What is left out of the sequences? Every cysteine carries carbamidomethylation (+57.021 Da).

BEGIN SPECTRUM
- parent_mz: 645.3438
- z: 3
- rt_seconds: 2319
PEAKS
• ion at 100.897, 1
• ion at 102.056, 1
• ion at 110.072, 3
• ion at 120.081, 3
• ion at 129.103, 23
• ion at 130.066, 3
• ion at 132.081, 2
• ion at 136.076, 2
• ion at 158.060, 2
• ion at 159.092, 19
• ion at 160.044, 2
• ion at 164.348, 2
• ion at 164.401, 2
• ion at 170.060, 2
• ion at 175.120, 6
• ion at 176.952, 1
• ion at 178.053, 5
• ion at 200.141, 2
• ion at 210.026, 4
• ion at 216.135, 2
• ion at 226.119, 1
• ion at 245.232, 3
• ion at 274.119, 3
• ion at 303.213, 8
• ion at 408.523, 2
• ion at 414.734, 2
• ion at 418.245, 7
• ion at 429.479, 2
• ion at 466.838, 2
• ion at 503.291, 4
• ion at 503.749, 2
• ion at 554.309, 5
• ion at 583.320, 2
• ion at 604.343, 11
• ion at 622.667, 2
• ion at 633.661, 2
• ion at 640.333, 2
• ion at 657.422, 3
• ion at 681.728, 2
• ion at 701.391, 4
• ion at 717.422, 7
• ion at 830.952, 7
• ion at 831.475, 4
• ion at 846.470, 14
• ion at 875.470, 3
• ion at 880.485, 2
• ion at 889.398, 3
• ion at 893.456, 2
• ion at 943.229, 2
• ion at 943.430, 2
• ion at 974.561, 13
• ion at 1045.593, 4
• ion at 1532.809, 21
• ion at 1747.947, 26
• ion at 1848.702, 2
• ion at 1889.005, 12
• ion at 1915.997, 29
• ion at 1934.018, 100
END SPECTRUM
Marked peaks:
175.120  y1 +R
303.213  y2 +K
503.291  y4 +AE
604.343  y5 +T
717.422  y6 +L
846.470  y7 +E
974.561  y8 +K
1045.593  y9 +A
701.391  y12(2+) +DQL
1532.809  y13 +M
830.952  y14(2+) +K
554.309  y14(3+)
1747.947  y15 +S
583.320  y15(3+)
274.119  b2 +WS
414.734  y7-H2O(2+)
943.430  b8-NH3
1934.018  prec
102.056  imm(E)
159.092  imm(W)
Peptide call: WSKMDQLAKELTAEKR, 99%
Modifications: none
Molecular formula: C84H140N24O26S
Theoretical neutral mass: 1933.0091 Da
Share of listed intensity explained: 63%
Backbone bonds with an ion: 12 of 15
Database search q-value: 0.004
Residues the ladder does not order: D5-L7, A13-E14

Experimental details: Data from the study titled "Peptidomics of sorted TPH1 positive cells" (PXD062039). organism=Homo sapiens. Protease digestion: not performed. Tandem mass spectra were obtained on Q Exactive.